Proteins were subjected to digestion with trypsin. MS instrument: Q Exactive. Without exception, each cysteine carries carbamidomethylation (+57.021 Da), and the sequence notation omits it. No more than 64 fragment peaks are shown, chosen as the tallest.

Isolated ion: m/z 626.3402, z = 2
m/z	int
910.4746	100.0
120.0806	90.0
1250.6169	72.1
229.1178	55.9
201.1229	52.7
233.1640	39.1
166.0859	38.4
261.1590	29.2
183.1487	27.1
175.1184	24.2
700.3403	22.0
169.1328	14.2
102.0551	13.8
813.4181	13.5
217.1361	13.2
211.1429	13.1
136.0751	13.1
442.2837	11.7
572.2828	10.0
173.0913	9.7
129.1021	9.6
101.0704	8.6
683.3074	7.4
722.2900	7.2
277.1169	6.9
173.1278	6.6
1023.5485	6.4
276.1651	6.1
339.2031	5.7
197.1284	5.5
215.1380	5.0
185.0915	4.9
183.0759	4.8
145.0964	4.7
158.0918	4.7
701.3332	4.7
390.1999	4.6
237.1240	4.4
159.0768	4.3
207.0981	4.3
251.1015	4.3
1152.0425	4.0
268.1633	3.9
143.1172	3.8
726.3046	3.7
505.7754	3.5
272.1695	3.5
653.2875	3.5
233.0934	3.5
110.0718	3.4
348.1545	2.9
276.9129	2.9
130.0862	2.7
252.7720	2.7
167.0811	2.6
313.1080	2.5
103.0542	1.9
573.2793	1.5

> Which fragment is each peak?
mz,ion
175.1184,y(1)+ +R
572.2828,y(4)+ +SYF
700.3403,y(5)+ +Q
813.4181,y(6)+ +L
910.4746,y(7)+ +P
1023.5485,y(8)+ +L
229.1178,b(2)+ +VE
158.0918,y(1)-NH3+
683.3074,y(5)-NH3+
201.1229,a(2)+
183.1487,internal LP-CO
211.1429,internal LP
233.0934,internal SY-H2O
251.1015,internal SY
339.2031,internal PLQ
101.0704,Q immonium
102.0551,E immonium
120.0806,F immonium
136.0751,Y immonium

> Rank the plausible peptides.
VELPLQSYFR
Certainty: highly likely, 90%
Other possibilities: VEIPLQSYFR, less likely, 5%

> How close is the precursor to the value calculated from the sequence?
The calculated m/z comes out at 626.3402, for an error of -0.1 ppm.

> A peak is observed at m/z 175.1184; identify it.
Ion: y(1)+. m/z: 175.1184. Corresponds to the last residue (R), charge 1+.

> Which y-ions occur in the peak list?
y1, y4, y5, y6, y7 and y8.

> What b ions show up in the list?
b2.